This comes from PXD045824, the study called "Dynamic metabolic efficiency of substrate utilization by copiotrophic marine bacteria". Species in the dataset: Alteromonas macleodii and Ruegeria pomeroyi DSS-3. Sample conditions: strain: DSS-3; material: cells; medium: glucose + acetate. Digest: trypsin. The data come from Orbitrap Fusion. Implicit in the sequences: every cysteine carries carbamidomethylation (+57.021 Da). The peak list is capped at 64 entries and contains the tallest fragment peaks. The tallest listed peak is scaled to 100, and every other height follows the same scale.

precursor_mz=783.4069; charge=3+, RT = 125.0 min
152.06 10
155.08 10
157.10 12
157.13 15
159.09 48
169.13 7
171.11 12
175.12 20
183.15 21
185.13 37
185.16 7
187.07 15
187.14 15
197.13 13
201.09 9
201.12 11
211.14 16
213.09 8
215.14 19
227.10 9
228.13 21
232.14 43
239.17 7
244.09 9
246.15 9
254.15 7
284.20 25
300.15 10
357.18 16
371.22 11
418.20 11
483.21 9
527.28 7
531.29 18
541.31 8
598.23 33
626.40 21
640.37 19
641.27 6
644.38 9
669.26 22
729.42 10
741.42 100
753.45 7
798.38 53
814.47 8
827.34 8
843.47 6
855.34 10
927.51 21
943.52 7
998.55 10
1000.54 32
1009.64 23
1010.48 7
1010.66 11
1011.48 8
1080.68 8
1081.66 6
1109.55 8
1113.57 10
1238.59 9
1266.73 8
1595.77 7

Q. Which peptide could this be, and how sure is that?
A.
1. ALVIGGEIPPCQDAWPLLADGR (99%)

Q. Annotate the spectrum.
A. {"a2+": 157.13, "Imm-W": 159.09, "int. IG": 171.11, "y1+": 175.12, "int. IP-CO": 183.15, "b2+": 185.13, "int. GE": 187.07, "int. IP": 211.14, "int. IGG": 228.13, "y2+": 232.14, "int. QD": 244.09, "b3+": 284.20, "int. GEI": 300.15, "int. IGGE": 357.18, "y7++": 371.22, "y4+": 418.20, "int. PPCQ": 483.21, "y5+": 531.29, "int. PPCQD": 598.23, "b7+": 640.37, "int. PPCQDA": 669.26, "y7+": 741.42, "b8+": 753.45, "y14++": 798.38, "y8+": 927.51, "y9+": 998.55, "y10+": 1113.57, "y14+": 1595.77}

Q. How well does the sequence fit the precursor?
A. theoretical_mz=783.4071; error=-0.2 ppm.

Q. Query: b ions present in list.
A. b2, b3, b7 and b8.

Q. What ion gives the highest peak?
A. The m/z 741.42 peak is y7+, meaning the last 7 residues (PLLADGR), charge 1+.